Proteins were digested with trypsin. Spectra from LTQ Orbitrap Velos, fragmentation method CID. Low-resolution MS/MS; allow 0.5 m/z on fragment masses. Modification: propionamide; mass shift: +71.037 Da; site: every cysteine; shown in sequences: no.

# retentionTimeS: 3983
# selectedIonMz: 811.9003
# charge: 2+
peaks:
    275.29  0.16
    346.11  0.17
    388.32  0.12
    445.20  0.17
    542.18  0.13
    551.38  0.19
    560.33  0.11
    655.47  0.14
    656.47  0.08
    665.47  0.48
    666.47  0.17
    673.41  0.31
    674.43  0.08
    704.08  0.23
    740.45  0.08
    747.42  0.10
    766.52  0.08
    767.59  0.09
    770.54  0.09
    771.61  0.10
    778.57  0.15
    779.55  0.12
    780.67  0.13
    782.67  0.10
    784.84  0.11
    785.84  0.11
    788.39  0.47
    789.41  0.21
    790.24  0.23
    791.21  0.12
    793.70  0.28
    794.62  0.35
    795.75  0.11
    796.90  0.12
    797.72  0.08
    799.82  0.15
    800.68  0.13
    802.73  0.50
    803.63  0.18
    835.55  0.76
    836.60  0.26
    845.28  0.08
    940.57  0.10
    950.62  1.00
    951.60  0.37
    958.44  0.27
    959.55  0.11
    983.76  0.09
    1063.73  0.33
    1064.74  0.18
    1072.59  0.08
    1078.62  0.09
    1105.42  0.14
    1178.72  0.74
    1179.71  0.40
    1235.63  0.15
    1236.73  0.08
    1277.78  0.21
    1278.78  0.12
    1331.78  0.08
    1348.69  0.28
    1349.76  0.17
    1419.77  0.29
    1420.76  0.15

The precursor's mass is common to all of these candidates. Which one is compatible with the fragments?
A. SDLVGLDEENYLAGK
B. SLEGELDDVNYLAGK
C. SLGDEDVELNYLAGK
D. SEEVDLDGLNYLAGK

SEEVDLDGLNYLAGK, option D. Ion matches (b and y): 11 for A, 10 for B, 11 for C and 22 for D.

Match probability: 0.99
Ions assigned: 275.29 = y3, 388.32 = y4, 551.38 = y5, 665.47 = y6, 778.57 = y7, 835.55 = y8, 950.62 = y9, 1063.73 = y10, 1178.72 = y11, 1277.78 = y12, 704.08 = y13²⁺, 346.11 = b3, 445.20 = b4, 560.33 = b5, 673.41 = b6, 788.39 = b7, 845.28 = b8, 958.44 = b9, 1072.59 = b10, 1235.63 = b11, 1348.69 = b12, 1419.77 = b13, 655.47 = b6-H2O, 940.57 = b9-H2O, 1331.78 = b12-NH3, 802.73 = precursor-H2O²⁺, 656.47 = b6-H2O M+1, 666.47 = y6 M+1, 674.43 = b6 M+1, 789.41 = b7 M+1, 836.60 = y8 M+1, 951.60 = y9 M+1, 959.55 = b9 M+1, 1064.74 = y10 M+1, 1179.71 = y11 M+1, 1236.73 = b11 M+1, 1278.78 = y12 M+1, 1349.76 = b12 M+1, 1420.76 = b13 M+1